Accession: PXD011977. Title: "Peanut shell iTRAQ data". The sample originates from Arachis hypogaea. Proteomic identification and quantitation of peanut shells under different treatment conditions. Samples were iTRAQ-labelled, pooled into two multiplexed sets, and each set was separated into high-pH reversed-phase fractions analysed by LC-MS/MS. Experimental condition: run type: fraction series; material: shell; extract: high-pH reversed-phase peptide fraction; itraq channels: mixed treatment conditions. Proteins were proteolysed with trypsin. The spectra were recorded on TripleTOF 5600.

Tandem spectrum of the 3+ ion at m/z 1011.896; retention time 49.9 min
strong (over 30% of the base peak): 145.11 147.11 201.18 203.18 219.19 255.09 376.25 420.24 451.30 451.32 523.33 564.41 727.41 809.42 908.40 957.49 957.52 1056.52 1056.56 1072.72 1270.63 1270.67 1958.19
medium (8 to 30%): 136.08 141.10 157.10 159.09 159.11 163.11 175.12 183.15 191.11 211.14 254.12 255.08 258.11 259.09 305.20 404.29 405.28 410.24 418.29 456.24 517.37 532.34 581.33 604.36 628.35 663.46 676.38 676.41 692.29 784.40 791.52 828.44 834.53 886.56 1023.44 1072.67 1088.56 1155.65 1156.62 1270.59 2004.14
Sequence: [iTRAQ8plex]-AFGFTEVVDPSSYQEPIAQVIK[iTRAQ8plex]
ID confidence: 0.90
Alternative assignments: none found
Modified residues: an iTRAQ 8-plex tag on the N-terminus and an iTRAQ 8-plex tag on K22; Intensity explained: 26%; Bond coverage: 10 of 21; Source protein: alcohol dehydrogenase (Ahy_A05g023670, A0A445D485); Location: 268-289; Protein's organism: Arachis hypogaea; Residues the ladder does not order: F2-F4, T5-E6, P10-E15, P16-A18, Q19-V20
Interpreted peaks:
y1: 451.32
y2: 564.41
y4: 791.52
y7: 1072.72
b1: 376.25
b4: 727.41
b6: 957.49
b7: 1056.56
b8: 1155.65
b9: 1270.67
internal PSSYQE: 692.29
Y immonium: 136.08